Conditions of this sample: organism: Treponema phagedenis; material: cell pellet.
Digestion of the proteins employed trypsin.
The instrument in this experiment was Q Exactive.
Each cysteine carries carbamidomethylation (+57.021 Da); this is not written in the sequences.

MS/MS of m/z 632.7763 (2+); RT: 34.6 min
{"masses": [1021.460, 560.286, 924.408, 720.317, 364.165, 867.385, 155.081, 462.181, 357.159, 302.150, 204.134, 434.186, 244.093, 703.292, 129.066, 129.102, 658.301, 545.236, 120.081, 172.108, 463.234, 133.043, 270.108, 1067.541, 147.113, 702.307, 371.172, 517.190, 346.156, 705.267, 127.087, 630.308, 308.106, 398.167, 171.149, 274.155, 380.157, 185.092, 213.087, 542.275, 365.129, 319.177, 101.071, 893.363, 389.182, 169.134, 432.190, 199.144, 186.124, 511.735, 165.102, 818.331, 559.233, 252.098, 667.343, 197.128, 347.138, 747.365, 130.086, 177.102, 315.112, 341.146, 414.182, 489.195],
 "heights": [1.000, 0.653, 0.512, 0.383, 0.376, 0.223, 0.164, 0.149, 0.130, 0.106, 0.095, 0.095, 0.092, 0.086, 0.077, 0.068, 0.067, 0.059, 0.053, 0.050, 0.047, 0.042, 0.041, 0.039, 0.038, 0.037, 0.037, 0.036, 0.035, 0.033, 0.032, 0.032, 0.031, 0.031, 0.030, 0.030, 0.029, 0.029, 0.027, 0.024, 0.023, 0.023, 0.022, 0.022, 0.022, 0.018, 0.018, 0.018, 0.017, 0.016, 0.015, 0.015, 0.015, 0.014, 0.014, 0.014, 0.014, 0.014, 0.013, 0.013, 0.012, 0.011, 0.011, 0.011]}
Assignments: y1 +K at 147.113 | y2 +G at 204.134 | y3 +C at 364.165 | y4 +V at 463.234 | y5 +P at 560.286 | y6 +C at 720.317 | y7 +F at 867.385 | y8 +G at 924.408 | y9 +P at 1021.460 | b2 +AG at 129.066 | b3 +D at 244.093 | b4 +P at 341.146 | b5 +G at 398.167 | b6 +F at 545.236 | b7 +C at 705.267 | y1-18 at 129.102 | y1-17 at 130.086 | y2-18 at 186.124 | y3-18 at 346.156 | y3-17 at 347.138 | y6-17 at 703.292 | b5-18 at 380.157 | a2 at 101.071 | int. PG-28 at 127.087 | int. PG at 155.081 | int. PV-28 at 169.134 | int. DP-28 at 185.092 | int. PV at 197.128 | int. DP at 213.087 | int. GDP at 270.108 | int. PGF at 302.150 | int. FC at 308.106 | int. CPV at 357.159 | int. GFC at 365.129 | int. PVCG at 414.182 | int. PGFC at 462.181 | int. CPVC at 517.190 | int. PGFCP at 559.233 | int. PGFCPV at 658.301 | Imm-F at 120.081 | Imm-C(cam) at 133.043
Best match: AGDPGFCPVCGK
Conf.: 99%
Elemental formula: C53H81N15O17S2; Backbone bonds with an ion: 10 of 11; From protein: Uncharacterized protein (FUT82_13680, A0A0B7GT74); Location: 44-55; Observed mass: 1263.538 Da; Order not shown by the fragments: A1-G2